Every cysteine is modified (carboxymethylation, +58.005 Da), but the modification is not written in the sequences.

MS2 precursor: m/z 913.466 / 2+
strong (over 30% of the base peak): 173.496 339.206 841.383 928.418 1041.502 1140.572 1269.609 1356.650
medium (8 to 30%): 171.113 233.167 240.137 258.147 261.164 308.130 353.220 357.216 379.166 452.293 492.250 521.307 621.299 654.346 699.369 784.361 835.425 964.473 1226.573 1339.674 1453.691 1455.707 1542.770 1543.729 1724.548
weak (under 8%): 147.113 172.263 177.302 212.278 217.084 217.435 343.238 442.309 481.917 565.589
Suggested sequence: IGLSVSEVISGYEIACK
Est. probability: 0.98
Other possibilities: none
Modifications: only the fixed ones
Intensity explained: 65%
Bond coverage: 15 of 16
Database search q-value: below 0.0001
Precursor neutral mass: 1824.917 Da
Order not shown by the fragments: I1-G2
Assignments: 147.11 -> y1; 171.11 -> b2; 217.08 -> SE internal; 240.14 -> GLS-H2O internal; 258.15 -> GLS internal; 308.13 -> y2; 353.22 -> b4-H2O; 357.22 -> GLSV internal; 379.17 -> y3; 452.29 -> b5-H2O; 492.25 -> y4; 621.30 -> y5; 784.36 -> y6; 841.38 -> y7; 928.42 -> y8; 1041.50 -> y9; 1140.57 -> y10; 1269.61 -> y11; 1356.65 -> y12; 1455.71 -> y13; 1542.77 -> y14

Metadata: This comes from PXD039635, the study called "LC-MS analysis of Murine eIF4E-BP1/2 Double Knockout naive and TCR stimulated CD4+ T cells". Sample: Mus musculus. Recorded for this sample: material: CD4+ T cells. Digest: trypsin. The peptides were measured on Orbitrap Fusion.